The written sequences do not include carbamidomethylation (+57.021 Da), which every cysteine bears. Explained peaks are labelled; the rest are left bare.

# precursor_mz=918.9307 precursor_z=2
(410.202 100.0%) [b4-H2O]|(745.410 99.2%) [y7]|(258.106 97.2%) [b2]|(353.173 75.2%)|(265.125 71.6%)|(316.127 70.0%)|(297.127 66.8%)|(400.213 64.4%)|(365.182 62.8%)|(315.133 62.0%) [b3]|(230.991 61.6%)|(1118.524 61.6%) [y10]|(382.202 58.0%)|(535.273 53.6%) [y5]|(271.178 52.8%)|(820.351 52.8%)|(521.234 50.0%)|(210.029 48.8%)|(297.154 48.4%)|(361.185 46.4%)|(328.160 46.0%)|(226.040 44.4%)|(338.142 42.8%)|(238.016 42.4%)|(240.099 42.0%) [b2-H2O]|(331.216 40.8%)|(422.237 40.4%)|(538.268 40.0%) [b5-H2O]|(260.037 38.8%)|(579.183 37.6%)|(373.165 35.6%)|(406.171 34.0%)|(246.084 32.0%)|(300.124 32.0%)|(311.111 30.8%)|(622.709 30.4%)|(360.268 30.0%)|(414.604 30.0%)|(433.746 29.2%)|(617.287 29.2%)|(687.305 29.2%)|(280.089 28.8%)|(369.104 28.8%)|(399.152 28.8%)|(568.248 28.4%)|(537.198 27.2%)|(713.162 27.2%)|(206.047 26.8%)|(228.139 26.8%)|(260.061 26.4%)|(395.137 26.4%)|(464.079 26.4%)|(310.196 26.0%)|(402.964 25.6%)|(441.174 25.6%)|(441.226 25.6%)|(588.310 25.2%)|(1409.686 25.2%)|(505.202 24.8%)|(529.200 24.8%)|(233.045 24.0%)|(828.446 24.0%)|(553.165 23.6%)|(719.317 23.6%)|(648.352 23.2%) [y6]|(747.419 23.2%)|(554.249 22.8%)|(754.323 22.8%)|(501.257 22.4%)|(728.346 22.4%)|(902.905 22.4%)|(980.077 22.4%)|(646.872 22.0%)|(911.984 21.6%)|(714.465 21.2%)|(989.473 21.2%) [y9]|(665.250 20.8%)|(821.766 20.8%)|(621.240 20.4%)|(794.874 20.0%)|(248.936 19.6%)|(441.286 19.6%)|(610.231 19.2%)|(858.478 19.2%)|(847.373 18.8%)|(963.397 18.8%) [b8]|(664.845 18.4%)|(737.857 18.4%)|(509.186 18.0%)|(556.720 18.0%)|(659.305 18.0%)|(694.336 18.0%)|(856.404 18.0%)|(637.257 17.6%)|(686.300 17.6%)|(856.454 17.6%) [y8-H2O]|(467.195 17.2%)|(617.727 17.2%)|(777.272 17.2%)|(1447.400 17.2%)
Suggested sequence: EQGLQYEDEPLSETAK
Chance of being right: 0.99
Modifications: none; Chemical formula: C78H121N19O32; Error: +2.4 ppm; Share of listed intensity explained: 19%; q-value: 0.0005; Protein: Protein CBP3, mitochondrial (CBP3, P21560); Protein positions: 126-141; Organism: Saccharomyces cerevisiae; Measured neutral mass: 1835.847 Da; Residues whose order the peaks leave open: E1-Q2, L4-Y6, S12-K16

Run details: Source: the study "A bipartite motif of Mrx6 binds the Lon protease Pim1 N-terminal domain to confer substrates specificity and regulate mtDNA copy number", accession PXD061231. This sample is of Saccharomyces cerevisiae origin. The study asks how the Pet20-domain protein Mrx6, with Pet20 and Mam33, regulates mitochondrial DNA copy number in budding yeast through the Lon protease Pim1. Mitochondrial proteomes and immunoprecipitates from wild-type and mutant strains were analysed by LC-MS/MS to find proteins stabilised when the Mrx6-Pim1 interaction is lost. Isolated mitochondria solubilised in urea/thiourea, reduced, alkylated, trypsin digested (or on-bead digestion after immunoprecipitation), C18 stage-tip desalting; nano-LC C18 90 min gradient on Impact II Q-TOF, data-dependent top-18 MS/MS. Sample conditions: material: mitochondria. Digestion: trypsin. Instrument = impact II. Charge deconvolution was applied to those fragments whose charge was readable.